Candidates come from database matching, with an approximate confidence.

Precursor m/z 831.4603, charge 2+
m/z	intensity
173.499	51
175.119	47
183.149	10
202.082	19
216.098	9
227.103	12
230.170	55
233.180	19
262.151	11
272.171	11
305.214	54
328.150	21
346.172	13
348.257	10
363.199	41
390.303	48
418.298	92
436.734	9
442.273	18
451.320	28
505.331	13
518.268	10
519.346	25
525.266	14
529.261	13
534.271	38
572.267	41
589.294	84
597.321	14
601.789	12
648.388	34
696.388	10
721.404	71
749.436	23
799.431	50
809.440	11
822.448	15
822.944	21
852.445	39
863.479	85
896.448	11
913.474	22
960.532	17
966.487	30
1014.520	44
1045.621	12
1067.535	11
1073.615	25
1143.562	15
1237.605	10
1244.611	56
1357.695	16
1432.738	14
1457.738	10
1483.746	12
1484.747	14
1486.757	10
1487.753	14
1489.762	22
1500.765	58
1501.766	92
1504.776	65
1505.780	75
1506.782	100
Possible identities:
* [TMTpro]-LTETNPIPETSR | good, 90%
Mods: a TMTpro tag on the N-terminus
Elemental formula: C65[13C]7H121N17[15N]2O25
Calculated mass: 1660.8957 Da
Intensity explained: 47%
Bonds covered: 10 of 11
From protein: Potassium voltage-gated channel subfamily B member 1 (Kcnb1, P15387)
Observed mass: 1660.906 Da
Order not fixed by the main ion series: P8-E9
Ion assignments:
y1	175.119
y2	262.151
y3	363.199
y5	589.294
y7	799.431
y8	913.474
y9	1014.520
y10	1143.562
y11	1244.611
b1	418.298
b2	519.346
b3	648.388
b4	749.436
b5	863.479
b6	960.532
b7	1073.615
y3-NH3	346.172
y5-NH3	572.267
y8-NH3	896.448
a1	390.303
a7	1045.621
prec-H2O^2	822.448
prec-NH3^2	822.944
internal TN	216.098
internal PE	227.103
internal PET	328.150
cleaved tag	305.214

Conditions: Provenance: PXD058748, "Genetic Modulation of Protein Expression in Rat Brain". Organism: Rattus norvegicus. Sample conditions: material: whole brain. Digestion was done with trypsin. Instrument: Orbitrap Fusion (fragmentation by HCD).